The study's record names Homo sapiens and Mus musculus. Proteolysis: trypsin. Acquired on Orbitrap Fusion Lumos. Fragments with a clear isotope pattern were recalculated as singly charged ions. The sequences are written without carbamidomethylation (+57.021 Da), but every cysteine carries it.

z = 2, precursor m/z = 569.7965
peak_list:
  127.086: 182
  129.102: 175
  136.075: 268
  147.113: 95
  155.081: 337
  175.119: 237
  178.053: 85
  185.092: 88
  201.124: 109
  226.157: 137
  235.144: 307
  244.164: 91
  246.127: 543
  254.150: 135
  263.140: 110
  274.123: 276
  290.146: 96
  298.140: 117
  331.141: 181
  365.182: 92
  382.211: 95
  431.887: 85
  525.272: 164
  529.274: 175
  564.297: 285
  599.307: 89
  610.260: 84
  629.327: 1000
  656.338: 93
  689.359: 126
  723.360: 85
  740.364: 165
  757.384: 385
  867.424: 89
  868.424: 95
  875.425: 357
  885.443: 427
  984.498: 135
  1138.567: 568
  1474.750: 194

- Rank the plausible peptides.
  GPVQQPLEDR, very high

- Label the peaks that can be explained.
  a2+ = 127.086, b2+ = 155.081, y1+ = 175.119, a3+ = 226.157, b3+ = 254.150, y2+ = 290.146, b4-NH3+ = 365.182, b4+ = 382.211, y5+ = 629.327, y6-NH3+ = 740.364, y6+ = 757.384, y7-H2O+ = 867.424, y7-NH3+ = 868.424, y7+ = 885.443